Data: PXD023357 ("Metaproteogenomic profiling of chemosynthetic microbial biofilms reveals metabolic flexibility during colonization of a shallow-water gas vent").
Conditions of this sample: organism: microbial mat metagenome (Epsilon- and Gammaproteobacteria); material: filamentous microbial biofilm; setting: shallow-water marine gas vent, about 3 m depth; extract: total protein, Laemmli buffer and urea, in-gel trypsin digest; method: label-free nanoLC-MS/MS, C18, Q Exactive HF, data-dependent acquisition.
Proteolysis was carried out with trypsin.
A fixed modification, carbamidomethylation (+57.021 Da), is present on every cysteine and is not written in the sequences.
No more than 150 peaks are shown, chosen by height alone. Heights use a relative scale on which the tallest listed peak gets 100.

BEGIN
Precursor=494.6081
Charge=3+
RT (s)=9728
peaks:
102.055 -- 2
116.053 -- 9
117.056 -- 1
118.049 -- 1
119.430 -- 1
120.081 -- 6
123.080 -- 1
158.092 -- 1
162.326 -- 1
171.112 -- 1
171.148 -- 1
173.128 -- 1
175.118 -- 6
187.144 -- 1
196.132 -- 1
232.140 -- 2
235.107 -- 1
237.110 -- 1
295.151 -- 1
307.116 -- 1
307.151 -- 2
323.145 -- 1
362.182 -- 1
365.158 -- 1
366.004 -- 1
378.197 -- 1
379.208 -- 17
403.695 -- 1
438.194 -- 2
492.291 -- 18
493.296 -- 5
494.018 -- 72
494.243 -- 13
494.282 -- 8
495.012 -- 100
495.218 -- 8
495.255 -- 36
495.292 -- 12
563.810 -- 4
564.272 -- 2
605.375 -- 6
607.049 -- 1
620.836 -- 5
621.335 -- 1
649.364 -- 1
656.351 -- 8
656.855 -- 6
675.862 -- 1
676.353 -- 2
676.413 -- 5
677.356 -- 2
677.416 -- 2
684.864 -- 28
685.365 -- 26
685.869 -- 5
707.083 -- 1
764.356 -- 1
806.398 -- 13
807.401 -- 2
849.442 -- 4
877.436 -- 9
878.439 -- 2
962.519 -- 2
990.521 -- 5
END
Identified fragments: no assignments
Possible peptides: not identified